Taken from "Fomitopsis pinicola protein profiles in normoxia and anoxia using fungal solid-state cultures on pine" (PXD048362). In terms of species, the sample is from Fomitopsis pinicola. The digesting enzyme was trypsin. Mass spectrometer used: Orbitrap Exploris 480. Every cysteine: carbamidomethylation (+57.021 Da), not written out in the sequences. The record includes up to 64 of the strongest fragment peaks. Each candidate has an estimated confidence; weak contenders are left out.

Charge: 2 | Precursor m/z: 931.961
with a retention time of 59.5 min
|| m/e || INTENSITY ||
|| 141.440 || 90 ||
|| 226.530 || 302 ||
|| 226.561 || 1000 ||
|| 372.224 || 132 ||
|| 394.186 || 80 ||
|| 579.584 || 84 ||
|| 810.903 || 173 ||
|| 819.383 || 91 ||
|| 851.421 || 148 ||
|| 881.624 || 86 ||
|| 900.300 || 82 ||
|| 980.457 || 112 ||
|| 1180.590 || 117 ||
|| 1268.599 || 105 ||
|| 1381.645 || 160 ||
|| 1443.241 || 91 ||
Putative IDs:
#1 EIPAANSSIEGDEIVYR 90%
Modifications: none
Chemical formula: C80H127N21O30
Backbone bonds with an ion: 5 of 16
Protein match: dihydrolipoyllysine-residue succinyltransferase (FOMPIDRAFT_1160576, S8FV18)
Protein positions: 285-301
Neutral mass: 1861.907 Da
Peaks accounted for:
m/z 810.903: y15^2+
m/z 851.421: y7
m/z 980.457: y8
m/z 1180.590: y10
m/z 1381.645: y12